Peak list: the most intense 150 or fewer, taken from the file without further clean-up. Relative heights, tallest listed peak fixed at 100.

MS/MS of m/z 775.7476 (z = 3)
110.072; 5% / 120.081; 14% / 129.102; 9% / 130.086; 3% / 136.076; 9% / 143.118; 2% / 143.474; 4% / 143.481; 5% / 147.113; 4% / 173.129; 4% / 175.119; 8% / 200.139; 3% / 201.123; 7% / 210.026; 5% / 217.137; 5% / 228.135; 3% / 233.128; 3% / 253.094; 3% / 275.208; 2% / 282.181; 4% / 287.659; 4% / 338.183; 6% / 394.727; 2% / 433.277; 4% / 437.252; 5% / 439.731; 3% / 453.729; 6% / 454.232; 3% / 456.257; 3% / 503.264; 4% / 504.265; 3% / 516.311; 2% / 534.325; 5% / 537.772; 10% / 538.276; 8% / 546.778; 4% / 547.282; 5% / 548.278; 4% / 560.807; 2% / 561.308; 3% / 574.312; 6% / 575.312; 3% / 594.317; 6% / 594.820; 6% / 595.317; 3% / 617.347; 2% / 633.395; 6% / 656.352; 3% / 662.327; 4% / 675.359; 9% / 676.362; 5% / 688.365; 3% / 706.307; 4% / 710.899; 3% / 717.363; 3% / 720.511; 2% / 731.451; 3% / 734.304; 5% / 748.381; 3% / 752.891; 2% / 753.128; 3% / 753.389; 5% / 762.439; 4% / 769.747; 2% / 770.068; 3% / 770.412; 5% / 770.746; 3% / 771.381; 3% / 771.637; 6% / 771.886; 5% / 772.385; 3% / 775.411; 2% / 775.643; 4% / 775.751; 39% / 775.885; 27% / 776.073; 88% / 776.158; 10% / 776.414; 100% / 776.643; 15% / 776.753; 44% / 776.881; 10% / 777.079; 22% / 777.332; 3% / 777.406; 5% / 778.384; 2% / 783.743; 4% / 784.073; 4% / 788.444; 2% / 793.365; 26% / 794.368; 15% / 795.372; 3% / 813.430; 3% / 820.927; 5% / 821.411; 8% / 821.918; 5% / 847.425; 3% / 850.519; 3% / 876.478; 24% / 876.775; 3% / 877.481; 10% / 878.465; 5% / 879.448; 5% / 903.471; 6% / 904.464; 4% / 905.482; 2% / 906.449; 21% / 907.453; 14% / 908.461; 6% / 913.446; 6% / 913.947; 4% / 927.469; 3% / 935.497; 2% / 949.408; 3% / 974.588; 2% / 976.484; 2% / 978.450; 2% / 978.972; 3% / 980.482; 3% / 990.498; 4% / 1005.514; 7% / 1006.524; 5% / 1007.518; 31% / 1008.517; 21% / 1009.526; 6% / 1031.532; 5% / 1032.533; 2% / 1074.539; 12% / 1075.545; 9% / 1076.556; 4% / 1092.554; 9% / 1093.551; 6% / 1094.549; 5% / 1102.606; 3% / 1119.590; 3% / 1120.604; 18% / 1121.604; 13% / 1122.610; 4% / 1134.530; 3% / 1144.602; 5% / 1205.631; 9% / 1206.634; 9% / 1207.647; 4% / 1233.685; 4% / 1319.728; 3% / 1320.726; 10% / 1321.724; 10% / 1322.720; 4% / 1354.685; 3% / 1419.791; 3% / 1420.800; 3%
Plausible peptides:
* GVRDYAMIVSLLMNEVTSAKK (0.99)
PTMs: none
Chemical formula: C101H173N27O31S2
Monoisotopic mass: 2324.2232 Da
Source protein: Chromosome condensation protein dpy-27 (dpy-27, P48996)
Protein's organism: Caenorhabditis elegans
Order not shown by the fragments: G1-A6
Peak assignments: 775.751 is parent^3 | 1007.518 is y9 | 793.365 is b7 | 876.478 is y8 | 906.449 is b8 | 1008.517 is y9 13C | 1120.604 is y10 | 794.368 is b7 13C | 907.453 is b8 13C | 1121.604 is y10 13C | 1074.539 is b10-H2O | 877.481 is y8 13C | 537.772 is b10-H2O^2 | 1320.726 is y12 | 1321.724 is y12 13C | 1092.554 is b10 | 1205.631 is b11 | 136.076 is Imm-Y | 1206.634 is b11 13C | 129.102 is a2 | 1075.545 is b10-H2O 13C | 538.276 is b10-H2O^2 13C | 1005.514 is b9 | 201.123 is int SL | 908.461 is b8 13C2 | 633.395 is y6 | 594.820 is b11-H2O^2 13C | 1009.526 is y9 13C2 | 1093.551 is b10 13C | 453.729 is b8^2 | 594.317 is b11-H2O^2 | 534.325 is y5 | 1006.524 is b9 13C | 1094.549 is b10 13C2 | 547.282 is b10^2 13C | 1076.556 is b10-H2O 13C2 | 1122.610 is y10 13C2 | 503.264 is b9^2 | 1322.720 is y12 13C2 | 546.778 is b10^2 | 433.277 is y4 | 1233.685 is y11 | 147.113 is y1 | 1207.647 is b11 13C2 | 662.327 is b6 | 173.129 is int SL-CO | 762.439 is y7 | 990.498 is b18^2 | 200.139 is int AK | 795.372 is b7 13C2 | 1419.791 is y13 | 1102.606 is y10-H2O | 454.232 is b8^2 13C | 595.317 is b11-H2O^2 13C2 | 1420.800 is y13 13C | 561.308 is y10^2 13C | 130.086 is y1-NH3 | 770.068 is parent-NH3^3 | 560.807 is y10^2 | 516.311 is y5-H2O | 769.747 is parent-H2O^3 | 617.347 is y11^2 | 275.208 is y2

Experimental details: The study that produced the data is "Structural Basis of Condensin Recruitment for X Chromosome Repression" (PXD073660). The sample was prepared from Caenorhabditis elegans. Sample details: treatment: BS3 cross-linking; dose: 0.5 mM BS3; extract: in-gel trypsin digest of cross-linked bands. The digestion used trypsin. Acquisition instrument: Orbitrap Ascend.